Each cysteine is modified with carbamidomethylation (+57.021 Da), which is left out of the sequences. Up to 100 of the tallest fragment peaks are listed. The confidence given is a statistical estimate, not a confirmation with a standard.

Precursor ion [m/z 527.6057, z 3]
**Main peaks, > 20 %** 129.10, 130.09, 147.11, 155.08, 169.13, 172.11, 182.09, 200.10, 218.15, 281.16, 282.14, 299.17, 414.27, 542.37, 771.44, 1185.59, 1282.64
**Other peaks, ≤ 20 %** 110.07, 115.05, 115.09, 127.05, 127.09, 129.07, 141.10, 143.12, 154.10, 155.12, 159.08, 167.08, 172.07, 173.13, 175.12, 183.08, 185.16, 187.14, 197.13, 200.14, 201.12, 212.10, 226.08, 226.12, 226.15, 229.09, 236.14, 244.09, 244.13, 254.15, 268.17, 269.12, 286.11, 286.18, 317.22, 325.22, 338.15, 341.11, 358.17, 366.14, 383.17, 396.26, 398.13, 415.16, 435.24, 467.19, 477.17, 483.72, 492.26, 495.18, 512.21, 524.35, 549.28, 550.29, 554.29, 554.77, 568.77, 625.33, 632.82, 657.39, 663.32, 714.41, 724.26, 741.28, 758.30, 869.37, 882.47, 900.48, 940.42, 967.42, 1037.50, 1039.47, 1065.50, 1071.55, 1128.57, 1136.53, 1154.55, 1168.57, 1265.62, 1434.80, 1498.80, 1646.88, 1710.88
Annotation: 115.05 -> internal GG, 127.09 -> internal PG-CO, 129.10 -> y1-H2O, 130.09 -> y1-NH3, 147.11 -> y1, 155.08 -> internal PG, 169.13 -> internal VP-CO, 172.07 -> internal GN, 172.11 -> a2, 182.09 -> b2-H2O, 183.08 -> b2-NH3, 197.13 -> internal VP, 200.10 -> b2, 200.14 -> y2-H2O, 201.12 -> y2-NH3, 212.10 -> internal PGG, 218.15 -> y2, 226.08 -> internal NE-H2O, 226.15 -> internal KP, 229.09 -> internal GGN, 244.09 -> internal NE, 244.13 -> internal DK, 254.15 -> internal VPG, 268.17 -> internal AVP, 269.12 -> internal PGGG, 281.16 -> b3-H2O, 282.14 -> b3-NH3, 286.11 -> internal GGGN, 299.17 -> b3, 317.22 -> y3, 325.22 -> internal KPV, 358.17 -> internal GGDK, 383.17 -> internal PGGGN, 396.26 -> y4-H2O, 414.27 -> y4, 435.24 -> b5-H2O, 492.26 -> b6-H2O, 512.21 -> internal PGGGNE, 542.37 -> y5, 549.28 -> b7-H2O, 632.82 -> y14-H2O 2+, 657.39 -> y6, 663.32 -> b8-H2O, 714.41 -> y7, 771.44 -> y8, 882.47 -> y9-H2O, 900.48 -> y9, 1071.55 -> y11, 1128.57 -> y12, 1168.57 -> y13-NH3, 1185.59 -> y13, 1265.62 -> y14-NH3, 1282.64 -> y14
Candidate: QAVPGGGNEGGDKPVAK - high
Mods: none | Formula: C66H109N21O24 | Theoretical neutral mass: 1579.7954 Da | Precursor mass error: -0.1 ppm | Matched intensity: 80% | Bonds covered: 14 of 16 | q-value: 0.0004 | From protein: N(6)-adenosine-methyltransferase non-catalytic subunit METTL14 (LOC118271595, A0A2H1WD35) | Protein positions: 46-62 | Organism: Spodoptera frugiperda | Precursor neutral mass: 1579.795 Da | Order not fixed by the main ion series: Q1-A2, G7-N8

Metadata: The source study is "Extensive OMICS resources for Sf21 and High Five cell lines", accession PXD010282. The study covers Spodoptera frugiperda and Trichoplusia ni. Sample conditions: strain: Sf21; material: cells; extract: tryptic peptides, high pH reversed-phase prefractionated; method: MaxQuant Andromeda peak list, HCD FTMS. Digested with trypsin. Where isotope peaks gave a fragment's charge, it was converted to its singly charged m/z.